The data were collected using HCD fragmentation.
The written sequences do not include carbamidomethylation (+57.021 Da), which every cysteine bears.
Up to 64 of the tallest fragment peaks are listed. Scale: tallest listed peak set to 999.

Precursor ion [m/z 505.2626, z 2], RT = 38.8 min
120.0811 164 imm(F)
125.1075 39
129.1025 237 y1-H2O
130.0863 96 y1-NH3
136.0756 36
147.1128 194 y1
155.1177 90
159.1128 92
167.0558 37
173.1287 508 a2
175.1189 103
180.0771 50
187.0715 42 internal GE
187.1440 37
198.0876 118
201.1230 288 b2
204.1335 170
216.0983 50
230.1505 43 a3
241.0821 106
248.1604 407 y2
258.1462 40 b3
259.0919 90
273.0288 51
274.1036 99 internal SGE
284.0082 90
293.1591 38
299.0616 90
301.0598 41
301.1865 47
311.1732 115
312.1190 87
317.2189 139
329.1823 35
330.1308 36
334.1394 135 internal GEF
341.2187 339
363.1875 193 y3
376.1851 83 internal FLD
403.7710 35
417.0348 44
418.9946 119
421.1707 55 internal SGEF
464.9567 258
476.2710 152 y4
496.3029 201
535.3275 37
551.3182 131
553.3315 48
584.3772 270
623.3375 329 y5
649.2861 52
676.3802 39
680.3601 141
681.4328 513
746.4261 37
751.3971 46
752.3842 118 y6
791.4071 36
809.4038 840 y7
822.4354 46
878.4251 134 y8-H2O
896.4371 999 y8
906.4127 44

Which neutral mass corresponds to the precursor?
M = (m/z − 1.00728) × 2 = 1008.511 Da.

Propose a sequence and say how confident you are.
LSGEFLDTK - confident

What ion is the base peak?
That's y8 at m/z 896.4371, in other words the last 8 residues (SGEFLDTK), charge 1+.

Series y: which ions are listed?
y1, y2, y3, y4, y5, y6, y7 and y8.

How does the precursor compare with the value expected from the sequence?
The error is -2.1 ppm relative to the theoretical m/z of 505.2637.